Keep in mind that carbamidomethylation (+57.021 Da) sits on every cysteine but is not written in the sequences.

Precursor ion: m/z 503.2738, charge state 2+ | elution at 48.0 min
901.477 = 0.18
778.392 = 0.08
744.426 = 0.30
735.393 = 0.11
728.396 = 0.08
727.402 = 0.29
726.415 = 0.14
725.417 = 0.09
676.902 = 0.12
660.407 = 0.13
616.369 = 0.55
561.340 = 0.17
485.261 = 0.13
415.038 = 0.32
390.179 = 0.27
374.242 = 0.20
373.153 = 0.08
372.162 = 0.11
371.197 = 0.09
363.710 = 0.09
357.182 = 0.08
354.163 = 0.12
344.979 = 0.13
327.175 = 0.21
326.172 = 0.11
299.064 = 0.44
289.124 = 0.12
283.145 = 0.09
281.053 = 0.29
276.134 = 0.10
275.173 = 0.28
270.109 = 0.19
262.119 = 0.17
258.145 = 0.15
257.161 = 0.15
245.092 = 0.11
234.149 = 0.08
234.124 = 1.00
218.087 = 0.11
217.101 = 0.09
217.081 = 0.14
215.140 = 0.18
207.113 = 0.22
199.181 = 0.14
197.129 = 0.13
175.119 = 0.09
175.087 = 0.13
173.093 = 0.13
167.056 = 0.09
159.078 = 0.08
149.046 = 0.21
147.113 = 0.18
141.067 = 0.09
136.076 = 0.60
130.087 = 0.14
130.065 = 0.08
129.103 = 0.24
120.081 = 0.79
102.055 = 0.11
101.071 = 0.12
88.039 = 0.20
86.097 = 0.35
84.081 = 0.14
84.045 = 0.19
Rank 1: NFQIEVQK
How sure: secure
Modified residues: none
Molecular formula: C45H72N12O14
Monoisotopic mass: 1004.5291 Da
Error: +3.9 ppm
Intensity explained: 51%
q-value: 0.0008
Source protein: Tyrosine-protein kinase JAK1 (JAK1, P23458)
Position in protein: 497-504
Species: Homo sapiens
Peak annotations: 84.045 is immonium E-H2O | 84.081 is immonium K-NH3 | 86.097 is immonium L/I | 101.071 is immonium Q | 102.055 is immonium E | 120.081 is immonium F | 129.103 is y1-H2O | 130.087 is y1-NH3 | 147.113 is y1 | 234.124 is a2 | 245.092 is b2-NH3 | 257.161 is y2-H2O | 258.145 is y2-NH3 | 262.119 is b2 | 275.173 is y2 | 276.134 is internal-FQ | 363.710 is y6-H2O++ | 371.197 is internal-QIE | 373.153 is b3-NH3 | 374.242 is y3 | 390.179 is b3 | 616.369 is y5 | 726.415 is y6-H2O | 727.402 is y6-NH3 | 744.426 is y6

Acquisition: The material is from Homo sapiens. The proteins underwent trypsin digestion. The instrument was Orbitrap Eclipse, and the fragmentation method was HCD.